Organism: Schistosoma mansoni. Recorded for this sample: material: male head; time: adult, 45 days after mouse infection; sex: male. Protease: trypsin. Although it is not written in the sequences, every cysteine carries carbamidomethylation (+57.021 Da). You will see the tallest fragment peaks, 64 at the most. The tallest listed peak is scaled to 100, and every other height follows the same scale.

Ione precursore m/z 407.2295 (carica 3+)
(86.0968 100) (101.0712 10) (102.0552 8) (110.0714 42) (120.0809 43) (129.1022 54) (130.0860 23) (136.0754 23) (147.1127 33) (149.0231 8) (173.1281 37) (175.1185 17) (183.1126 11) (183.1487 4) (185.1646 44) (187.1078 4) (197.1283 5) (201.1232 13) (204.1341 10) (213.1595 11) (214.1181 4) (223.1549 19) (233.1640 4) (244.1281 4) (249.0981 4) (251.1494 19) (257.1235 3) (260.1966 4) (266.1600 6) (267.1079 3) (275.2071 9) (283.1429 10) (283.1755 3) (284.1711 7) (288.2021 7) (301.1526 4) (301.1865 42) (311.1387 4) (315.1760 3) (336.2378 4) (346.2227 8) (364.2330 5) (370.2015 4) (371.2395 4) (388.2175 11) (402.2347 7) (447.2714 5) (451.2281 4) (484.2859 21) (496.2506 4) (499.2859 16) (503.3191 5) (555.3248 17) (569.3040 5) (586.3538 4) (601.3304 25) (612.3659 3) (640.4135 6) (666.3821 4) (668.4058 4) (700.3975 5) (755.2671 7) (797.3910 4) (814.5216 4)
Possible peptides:
1. HIITTQIEHK [highly likely]
Calculated monoisotopic mass: 1218.6721 Da | Precursor mass error: -4.4 ppm | Explained intensity: 41% | Bond coverage: 4 of 9 | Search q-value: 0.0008 | Protein: cysteine desulfurase (G4LZ70) | Taxon: Schistosoma mansoni | Observed mass: 1218.667 Da | Residues whose order the peaks leave open: H1-I2, T4-E8
Fragment matches:
(86.0968 100) [imm. L/I] (101.0712 10) [imm. Q] (102.0552 8) [imm. E] (110.0714 42) [imm. H] (120.0809 43) [none] (129.1022 54) [y1-H2O] (130.0860 23) [y1-NH3] (136.0754 23) [none] (147.1127 33) [y1] (149.0231 8) [none] (173.1281 37) [none] (175.1185 17) [none] (183.1126 11) [none] (183.1487 4) [none] (185.1646 44) [none] (187.1078 4) [none] (197.1283 5) [none] (201.1232 13) [none] (204.1341 10) [none] (213.1595 11) [none] (214.1181 4) [none] (223.1549 19) [a2] (233.1640 4) [none] (244.1281 4) [none] (249.0981 4) [none] (251.1494 19) [b2] (257.1235 3) [none] (260.1966 4) [none] (266.1600 6) [y2-H2O] (267.1079 3) [none] (275.2071 9) [none] (283.1429 10) [none] (283.1755 3) [none] (284.1711 7) [y2] (288.2021 7) [none] (301.1526 4) [none] (301.1865 42) [none] (311.1387 4) [none] (315.1760 3) [none] (336.2378 4) [a3] (346.2227 8) [b3-H2O] (364.2330 5) [b3] (370.2015 4) [none] (371.2395 4) [none] (388.2175 11) [none] (402.2347 7) [none] (447.2714 5) [b4-H2O] (451.2281 4) [none] (484.2859 21) [none] (496.2506 4) [none] (499.2859 16) [none] (503.3191 5) [none] (555.3248 17) [none] (569.3040 5) [none] (586.3538 4) [none] (601.3304 25) [none] (612.3659 3) [none] (640.4135 6) [none] (666.3821 4) [none] (668.4058 4) [none] (700.3975 5) [none] (755.2671 7) [none] (797.3910 4) [none] (814.5216 4) [none]